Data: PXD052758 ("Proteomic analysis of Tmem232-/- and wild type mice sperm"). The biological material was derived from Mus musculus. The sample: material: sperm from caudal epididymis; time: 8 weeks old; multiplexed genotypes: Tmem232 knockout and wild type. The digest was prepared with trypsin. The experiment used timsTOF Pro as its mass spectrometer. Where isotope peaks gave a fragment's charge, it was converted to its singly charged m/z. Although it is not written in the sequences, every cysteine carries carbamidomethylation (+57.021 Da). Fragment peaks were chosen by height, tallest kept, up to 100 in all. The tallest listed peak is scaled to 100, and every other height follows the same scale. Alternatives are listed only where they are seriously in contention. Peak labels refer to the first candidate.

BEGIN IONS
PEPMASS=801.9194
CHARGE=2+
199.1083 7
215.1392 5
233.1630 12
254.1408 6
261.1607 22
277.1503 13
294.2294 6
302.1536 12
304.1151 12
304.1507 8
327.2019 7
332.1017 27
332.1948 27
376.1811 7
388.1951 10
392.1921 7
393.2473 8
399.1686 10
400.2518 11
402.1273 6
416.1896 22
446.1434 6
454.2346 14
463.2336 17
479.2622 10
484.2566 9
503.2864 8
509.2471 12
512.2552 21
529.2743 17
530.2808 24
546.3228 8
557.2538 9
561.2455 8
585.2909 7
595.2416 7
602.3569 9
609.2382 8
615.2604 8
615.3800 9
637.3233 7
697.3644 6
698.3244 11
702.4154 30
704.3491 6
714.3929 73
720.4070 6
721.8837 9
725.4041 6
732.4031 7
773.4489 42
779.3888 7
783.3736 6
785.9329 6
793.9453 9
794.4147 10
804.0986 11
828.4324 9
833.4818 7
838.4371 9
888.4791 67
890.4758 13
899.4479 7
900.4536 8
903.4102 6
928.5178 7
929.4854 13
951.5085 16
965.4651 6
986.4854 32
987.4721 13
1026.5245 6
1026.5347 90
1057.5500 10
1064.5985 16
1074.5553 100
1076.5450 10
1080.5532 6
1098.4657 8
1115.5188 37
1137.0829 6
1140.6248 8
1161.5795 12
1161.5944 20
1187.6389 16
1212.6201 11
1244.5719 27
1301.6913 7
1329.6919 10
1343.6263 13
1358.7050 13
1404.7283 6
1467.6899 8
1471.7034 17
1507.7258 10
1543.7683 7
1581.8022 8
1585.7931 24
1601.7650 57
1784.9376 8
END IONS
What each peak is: b3+ at 302.1536; b4-NH3+ at 399.1686; b4+ at 416.1896; b5-NH3+ at 512.2552; b5+ at 529.2743; y5+ at 615.3800; b6-NH3+ at 698.3244; y6+ at 702.4154; y7+ at 773.4489; y8+ at 888.4791; y9+ at 1074.5553; y10+ at 1187.6389; y11+ at 1301.6913; y12+ at 1358.7050
Ranked matches:
1. IMGNIWDASLVVER, 99%
Molecular formula: C71H115N19O21S
Monoisotopic mass: 1601.8236 Da
Precursor mass error: +0.4 ppm
Backbone bonds with an ion: 8 of 13
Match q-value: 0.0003
From protein: Nuclear pore complex protein Nup155 (Nup155, Q99P88)
Protein positions: 673-686
Observed mass: 1601.824 Da